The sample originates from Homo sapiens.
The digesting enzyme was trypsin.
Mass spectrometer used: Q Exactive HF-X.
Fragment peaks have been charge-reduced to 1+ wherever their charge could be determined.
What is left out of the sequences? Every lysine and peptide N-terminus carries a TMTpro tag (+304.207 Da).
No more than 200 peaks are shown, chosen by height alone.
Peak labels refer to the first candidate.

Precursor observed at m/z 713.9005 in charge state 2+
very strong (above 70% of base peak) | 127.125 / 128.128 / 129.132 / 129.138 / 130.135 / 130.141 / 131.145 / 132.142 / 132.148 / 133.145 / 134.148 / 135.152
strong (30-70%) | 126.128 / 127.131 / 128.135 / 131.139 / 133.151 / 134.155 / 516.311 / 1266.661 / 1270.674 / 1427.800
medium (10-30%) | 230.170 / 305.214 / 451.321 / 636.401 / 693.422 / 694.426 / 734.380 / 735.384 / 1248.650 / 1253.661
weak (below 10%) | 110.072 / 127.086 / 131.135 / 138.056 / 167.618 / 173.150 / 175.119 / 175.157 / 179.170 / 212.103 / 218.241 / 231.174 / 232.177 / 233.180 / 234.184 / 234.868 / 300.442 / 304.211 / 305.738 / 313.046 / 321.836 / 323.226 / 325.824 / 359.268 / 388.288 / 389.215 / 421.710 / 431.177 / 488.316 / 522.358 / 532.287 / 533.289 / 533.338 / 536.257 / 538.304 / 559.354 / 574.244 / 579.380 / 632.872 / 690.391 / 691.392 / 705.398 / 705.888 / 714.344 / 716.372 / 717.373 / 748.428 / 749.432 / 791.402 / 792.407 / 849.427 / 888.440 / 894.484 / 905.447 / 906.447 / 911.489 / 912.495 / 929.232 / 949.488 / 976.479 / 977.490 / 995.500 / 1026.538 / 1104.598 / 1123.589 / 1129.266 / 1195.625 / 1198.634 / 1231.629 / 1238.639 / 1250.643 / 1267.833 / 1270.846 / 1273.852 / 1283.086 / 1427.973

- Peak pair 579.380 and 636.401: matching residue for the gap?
  Subtraction gives 57.021, which matches the residue mass of glycine (G) (57.021).

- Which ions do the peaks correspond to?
  y1 (451.321) | y2 (522.358) | y3 (579.380) | y4 (636.401) | y5 (693.422) | y6 (911.489) | b2 (516.311) | b3 (734.380) | b4 (791.402) | b6 (905.447) | b7 (976.479) | b3-H2O (716.372) | a2 (488.316) | tag ion (305.214) | reporter (126.128) | reporter (127.125) | reporter (127.131) | reporter (128.128) | reporter (128.135) | reporter (129.132) | reporter (129.138) | reporter (130.135) | reporter (130.141) | reporter (131.135) | reporter (131.139) | reporter (131.145) | reporter (132.142) | reporter (132.148) | reporter (133.145) | reporter (133.151) | reporter (134.148) | reporter (134.155) | reporter (135.152)

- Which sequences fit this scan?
  PNW(+31.99)GGGAK, 90%

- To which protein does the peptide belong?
  Cysteine and glycine-rich protein 3 (CSRP3, P50461), residues 2 to 9.

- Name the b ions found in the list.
  b2, b3, b4, b6 and b7.